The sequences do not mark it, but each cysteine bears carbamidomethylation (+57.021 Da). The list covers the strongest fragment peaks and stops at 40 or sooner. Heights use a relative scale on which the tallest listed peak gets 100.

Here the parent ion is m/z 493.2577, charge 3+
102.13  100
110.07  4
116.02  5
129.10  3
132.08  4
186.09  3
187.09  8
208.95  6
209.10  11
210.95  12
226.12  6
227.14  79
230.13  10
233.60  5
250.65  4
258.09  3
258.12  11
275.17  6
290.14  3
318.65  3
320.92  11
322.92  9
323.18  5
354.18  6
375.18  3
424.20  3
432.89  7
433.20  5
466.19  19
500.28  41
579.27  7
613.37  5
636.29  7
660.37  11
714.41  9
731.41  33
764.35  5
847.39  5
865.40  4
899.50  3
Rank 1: HAPCLGQTLPQQK 0.99
Modifications: only the fixed ones | Calculated mass: 1476.7507 Da | Error: +0.4 ppm | Intensity explained: 33% | Cleavages seen: 8 of 12 | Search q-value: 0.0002 | Protein: Putative salivary protein (8037993, Q4PN05) | Location: 110-122 | Taxon: Ixodes scapularis | Observed mass: 1476.751 Da | Stretches of unproven order: H1-A2, P3-C4, P10-Q11, Q12-K13
Labelled peaks: y2 = 275.17, y4 = 500.28, y4++ = 250.65, y5 = 613.37, y6 = 714.41, y8 = 899.50, b2 = 209.10, b4 = 466.19, b4++ = 233.60, b5 = 579.27, b5++ = 290.14, b6 = 636.29, b6++ = 318.65, b7 = 764.35, b8 = 865.40, b8++ = 433.20, y1-H2O = 129.10, b8-H2O = 847.39, b8-H2O++ = 424.20, int. PQQ = 354.18, imm(H) = 110.07

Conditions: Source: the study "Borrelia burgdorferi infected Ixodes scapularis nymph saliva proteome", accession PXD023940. The sample: organism: Ixodes scapularis; material: saliva. Digestion of the proteins employed trypsin. Instrument: Q Exactive.